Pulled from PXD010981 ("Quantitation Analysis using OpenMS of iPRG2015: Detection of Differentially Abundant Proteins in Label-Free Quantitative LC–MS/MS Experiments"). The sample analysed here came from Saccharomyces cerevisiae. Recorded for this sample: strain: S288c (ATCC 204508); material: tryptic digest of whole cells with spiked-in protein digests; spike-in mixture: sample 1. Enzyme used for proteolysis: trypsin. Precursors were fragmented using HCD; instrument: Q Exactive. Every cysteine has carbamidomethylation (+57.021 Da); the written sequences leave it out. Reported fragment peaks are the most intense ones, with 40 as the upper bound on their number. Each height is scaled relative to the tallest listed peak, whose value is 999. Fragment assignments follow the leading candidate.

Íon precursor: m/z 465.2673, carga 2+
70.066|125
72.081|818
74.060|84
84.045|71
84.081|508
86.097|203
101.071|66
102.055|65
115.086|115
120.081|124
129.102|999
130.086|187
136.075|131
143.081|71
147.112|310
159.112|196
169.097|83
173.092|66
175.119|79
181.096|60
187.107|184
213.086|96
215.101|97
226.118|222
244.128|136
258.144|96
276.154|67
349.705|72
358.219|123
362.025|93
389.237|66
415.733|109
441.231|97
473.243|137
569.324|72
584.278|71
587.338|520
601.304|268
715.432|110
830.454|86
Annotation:
70.066  immonium P
72.081  immonium V
74.060  immonium T
84.045  immonium E-H2O
84.081  immonium K-NH3
86.097  immonium L/I
102.055  immonium E
129.102  y1-H2O
130.086  y1-NH3
147.112  y1
187.107  a2
215.101  b2
244.128  int. DK
258.144  y2-H2O
276.154  y2
349.705  y6-NH3++
358.219  y6++
389.237  y3
415.733  y7++
441.231  int. PTLE
569.324  y5-H2O
587.338  y5
715.432  y6
830.454  y7
Suggested sequence: VDKPTLEK
Probability: 99%
Runners-up: none
Modifications: none; Precursor mass error: -3.1 ppm; Bond coverage: 6 of 7; Source protein: eIF-2-alpha kinase activator GCN1 (GCN1, P33892); Protein's organism: Saccharomyces cerevisiae; Measured neutral mass: 928.520 Da; Stretches of unproven order: P4-T5